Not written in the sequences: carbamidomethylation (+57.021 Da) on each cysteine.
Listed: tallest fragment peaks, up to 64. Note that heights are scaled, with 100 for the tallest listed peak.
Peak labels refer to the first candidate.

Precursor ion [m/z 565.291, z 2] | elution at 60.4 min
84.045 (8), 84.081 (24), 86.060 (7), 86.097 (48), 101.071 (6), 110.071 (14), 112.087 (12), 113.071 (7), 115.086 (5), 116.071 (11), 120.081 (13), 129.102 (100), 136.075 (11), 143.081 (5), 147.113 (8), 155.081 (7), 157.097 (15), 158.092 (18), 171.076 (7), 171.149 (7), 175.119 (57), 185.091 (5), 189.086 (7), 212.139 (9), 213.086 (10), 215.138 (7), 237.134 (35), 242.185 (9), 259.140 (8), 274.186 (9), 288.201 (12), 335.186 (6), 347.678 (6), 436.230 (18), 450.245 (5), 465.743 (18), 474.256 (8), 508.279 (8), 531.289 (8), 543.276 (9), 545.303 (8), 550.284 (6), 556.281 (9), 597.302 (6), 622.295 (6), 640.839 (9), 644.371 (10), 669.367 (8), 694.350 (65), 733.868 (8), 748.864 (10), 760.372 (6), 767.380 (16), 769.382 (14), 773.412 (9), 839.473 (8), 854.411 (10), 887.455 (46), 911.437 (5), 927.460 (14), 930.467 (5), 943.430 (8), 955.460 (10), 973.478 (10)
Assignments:
175.12,y1
597.30,y5
694.35,y6
347.68,y6++
474.26,y8++
436.23,b4
767.38,b7
854.41,b8
955.46,b9
158.09,y1-NH3
259.14,y2-NH3
465.74,y8-NH3++
84.05,a1
155.08,a2
927.46,a9
556.28,precursor-H2O++
101.07,imm. Q
112.09,imm. R-NH3
120.08,imm. F
Best hit: (-17.03)-QAPRPSFSTR
Probability correct: 0.99
Mods: cyclisation to pyroglutamate on the N-terminus
Backbone bonds with an ion: 6 of 9
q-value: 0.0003
Protein's organism: Mus musculus
Observed mass: 1128.567 Da

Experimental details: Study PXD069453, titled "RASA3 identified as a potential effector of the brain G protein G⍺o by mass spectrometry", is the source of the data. Organism of origin: Mus musculus. Recorded for this sample: material: whole brain lysate immunoprecipitate; treatment: anti-Gαo IP, GDP; dose: 100 µM nucleotide; extract: gel plug in-gel tryptic digest. Proteins were proteolysed with trypsin. Instrument: Q Exactive Plus (fragmentation by HCD).